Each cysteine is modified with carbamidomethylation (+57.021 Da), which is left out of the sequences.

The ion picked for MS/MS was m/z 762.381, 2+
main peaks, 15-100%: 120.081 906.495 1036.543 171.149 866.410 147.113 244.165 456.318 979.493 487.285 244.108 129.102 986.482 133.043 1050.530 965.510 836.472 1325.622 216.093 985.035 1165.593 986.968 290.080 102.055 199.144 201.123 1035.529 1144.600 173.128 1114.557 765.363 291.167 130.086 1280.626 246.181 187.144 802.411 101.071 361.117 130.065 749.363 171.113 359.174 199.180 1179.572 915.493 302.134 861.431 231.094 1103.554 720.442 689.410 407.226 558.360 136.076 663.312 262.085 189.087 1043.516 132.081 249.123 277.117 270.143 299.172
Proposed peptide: VVCEAEFMAQIVK (99%)
Molecular formula: C67H110N16O20S2
Share of listed intensity explained: 37%
Bonds covered: 8 of 12
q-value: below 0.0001
Measured neutral mass: 1522.747 Da
Order not fixed by the main ion series: F7-M8, A9-I11
Fragment annotation: {"101.071": "imm. Q", "102.055": "imm. E", "120.081": "imm. F", "129.102": "y(1)-H2O", "130.086": "y(1)-NH3", "133.043": "imm. C(cam)", "147.113": "y(1)", "171.149": "a(2)", "199.144": "b(2)", "246.181": "y(2)", "359.174": "b(3)", "361.117": "int(CEA)", "558.360": "y(5)", "663.312": "y(11)²⁺", "836.472": "y(7)", "965.510": "y(8)", "1036.543": "y(9)", "1165.593": "y(10)", "1325.622": "y(11)"}
Looks chimeric with: STVNTKETIEFEGETYPLVK, charge 3, m/z 762.38; its peaks: b(2) 189.087, y(4) 456.318, b(8) 861.431, y(8) 906.495, y(9) 1035.529, b(10) 1103.554

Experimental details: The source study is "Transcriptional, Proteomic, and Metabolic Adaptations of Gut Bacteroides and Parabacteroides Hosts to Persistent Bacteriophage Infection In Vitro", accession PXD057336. Digest: trypsin. Tandem mass spectra were obtained on Orbitrap Exploris 480 by means of HCD fragmentation.